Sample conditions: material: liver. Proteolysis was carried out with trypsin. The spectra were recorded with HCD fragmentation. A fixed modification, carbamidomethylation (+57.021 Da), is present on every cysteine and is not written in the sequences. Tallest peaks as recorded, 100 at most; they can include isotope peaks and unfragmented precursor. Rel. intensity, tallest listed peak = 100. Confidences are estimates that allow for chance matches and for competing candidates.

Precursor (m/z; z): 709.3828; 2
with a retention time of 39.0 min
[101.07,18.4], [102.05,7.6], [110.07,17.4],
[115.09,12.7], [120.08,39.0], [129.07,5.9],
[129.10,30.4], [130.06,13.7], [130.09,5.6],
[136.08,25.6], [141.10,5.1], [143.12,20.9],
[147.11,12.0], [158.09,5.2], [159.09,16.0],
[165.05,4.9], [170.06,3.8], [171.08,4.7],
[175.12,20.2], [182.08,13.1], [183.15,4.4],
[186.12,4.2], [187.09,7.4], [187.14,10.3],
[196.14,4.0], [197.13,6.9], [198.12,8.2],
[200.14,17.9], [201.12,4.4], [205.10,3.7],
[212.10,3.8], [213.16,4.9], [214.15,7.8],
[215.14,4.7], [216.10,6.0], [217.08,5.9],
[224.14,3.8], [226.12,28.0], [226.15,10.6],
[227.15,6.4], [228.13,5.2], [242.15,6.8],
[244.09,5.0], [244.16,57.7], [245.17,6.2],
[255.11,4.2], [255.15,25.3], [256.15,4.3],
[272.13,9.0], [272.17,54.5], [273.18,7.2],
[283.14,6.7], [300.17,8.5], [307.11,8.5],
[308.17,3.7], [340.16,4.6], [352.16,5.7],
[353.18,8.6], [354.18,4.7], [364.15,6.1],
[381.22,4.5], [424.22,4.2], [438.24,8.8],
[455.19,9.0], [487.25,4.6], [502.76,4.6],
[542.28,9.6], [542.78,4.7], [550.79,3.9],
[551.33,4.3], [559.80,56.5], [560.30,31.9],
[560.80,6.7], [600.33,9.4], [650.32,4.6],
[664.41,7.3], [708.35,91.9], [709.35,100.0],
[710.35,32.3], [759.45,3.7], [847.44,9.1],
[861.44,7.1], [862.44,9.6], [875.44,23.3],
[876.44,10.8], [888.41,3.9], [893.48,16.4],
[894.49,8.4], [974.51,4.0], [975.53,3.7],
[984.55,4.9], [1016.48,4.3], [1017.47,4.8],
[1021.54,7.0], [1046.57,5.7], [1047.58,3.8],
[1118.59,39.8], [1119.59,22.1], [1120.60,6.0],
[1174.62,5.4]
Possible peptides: {"WLPQNDLLGHPK": "low, 50%", "WIPQNDLLGHPK": "low, 50%"}
The sequence fits with Ile and with Leu.
Neutral mass: 1416.751 Da
Annotation, assuming the first: 147.11 -> y1 | 244.16 -> y2 | 381.22 -> y3 | 438.24 -> y4 | 551.33 -> y5 | 664.41 -> y6 | 893.48 -> y8 | 1021.54 -> y9 | 1118.59 -> y10 | 559.80 -> y10++ | 300.17 -> b2 | 129.10 -> y1-H2O | 130.09 -> y1-NH3 | 226.15 -> y2-H2O | 502.76 -> y9-NH3++ | 550.79 -> y10-H2O++ | 272.17 -> a2 | 308.17 -> internal LGH | 340.16 -> internal PQN | 455.19 -> internal PQND | 101.07 -> immonium Q | 110.07 -> immonium H | 159.09 -> immonium W | 245.17 -> y2 isotope | 273.18 -> a2 isotope | 560.30 -> y10++ isotope | 560.80 -> y10++ 2nd isotope | 894.49 -> y8 isotope | 1119.59 -> y10 isotope | 1120.60 -> y10 2nd isotope